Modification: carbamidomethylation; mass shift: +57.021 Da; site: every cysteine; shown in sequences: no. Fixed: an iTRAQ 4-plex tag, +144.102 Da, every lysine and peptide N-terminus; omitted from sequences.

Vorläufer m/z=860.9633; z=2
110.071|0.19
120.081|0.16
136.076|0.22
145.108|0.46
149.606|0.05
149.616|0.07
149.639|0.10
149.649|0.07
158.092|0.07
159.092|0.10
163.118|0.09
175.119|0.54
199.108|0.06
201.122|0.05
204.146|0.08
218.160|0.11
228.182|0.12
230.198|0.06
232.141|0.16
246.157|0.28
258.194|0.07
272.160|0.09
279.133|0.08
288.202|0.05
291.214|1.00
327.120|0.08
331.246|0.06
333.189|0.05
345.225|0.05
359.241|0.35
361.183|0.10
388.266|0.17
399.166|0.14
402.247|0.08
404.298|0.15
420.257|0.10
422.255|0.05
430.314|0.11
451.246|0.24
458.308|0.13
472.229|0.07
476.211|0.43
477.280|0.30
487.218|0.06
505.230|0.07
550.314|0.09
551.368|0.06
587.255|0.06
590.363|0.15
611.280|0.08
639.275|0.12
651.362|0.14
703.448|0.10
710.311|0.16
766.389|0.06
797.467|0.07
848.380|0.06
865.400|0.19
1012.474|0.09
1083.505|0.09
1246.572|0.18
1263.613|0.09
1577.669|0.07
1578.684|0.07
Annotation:
y1 +K 291.214
y2 +C 451.246
y3 +V 550.314
y4 +T 651.362
y5 +D 766.389
y9 1263.613
b1 +T 246.157
b2 +I 359.241
b3 +V 458.308
a1 218.160
a2 331.246
a3 430.314
int PWD 399.166
W immonium 159.092
intact tag 145.108
Best hit: TIVPWDVDTVCK
Posterior probability: 0.99
Close rivals: none found
Molecular formula: C72[13C]6H125N17[15N]2O22S
Error: +0.6 ppm
Backbone bonds with an ion: 8 of 11
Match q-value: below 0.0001
Protein match: 2-oxoisovalerate dehydrogenase subunit beta, mitochondrial (Bckdhb, Q6P3A8)
Organism: Mus musculus
Measured neutral mass: 1719.912 Da

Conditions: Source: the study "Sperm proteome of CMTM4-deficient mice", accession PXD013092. The origin of the sample is Mus musculus. Experimental condition: material: sperm; itraq mix: Cmtm4 knockout and wild type. The peptides come from proteins digested with trypsin. Source instrument: Q Exactive.